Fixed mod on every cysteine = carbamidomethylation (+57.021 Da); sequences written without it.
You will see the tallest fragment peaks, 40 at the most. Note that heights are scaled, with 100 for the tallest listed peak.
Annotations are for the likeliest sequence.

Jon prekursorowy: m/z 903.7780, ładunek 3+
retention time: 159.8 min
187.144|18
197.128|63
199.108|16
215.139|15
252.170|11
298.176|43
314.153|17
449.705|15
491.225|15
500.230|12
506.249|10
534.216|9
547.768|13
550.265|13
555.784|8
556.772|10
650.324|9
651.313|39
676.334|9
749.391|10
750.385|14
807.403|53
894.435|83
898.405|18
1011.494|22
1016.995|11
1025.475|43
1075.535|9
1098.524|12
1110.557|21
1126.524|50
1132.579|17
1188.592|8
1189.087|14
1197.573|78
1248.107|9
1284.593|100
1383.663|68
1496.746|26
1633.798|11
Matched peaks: -
Possible peptides: unassigned
Precursor neutral mass: 2708.312 Da

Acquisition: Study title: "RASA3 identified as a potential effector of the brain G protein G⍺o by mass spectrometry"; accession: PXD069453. Source organism: Mus musculus. Recorded for this sample: material: whole brain lysate immunoprecipitate; treatment: anti-Gαo IP, GDP; dose: 100 µM nucleotide; extract: gel plug in-gel tryptic digest. The proteins were cleaved with trypsin. The experiment used Q Exactive Plus as its mass spectrometer.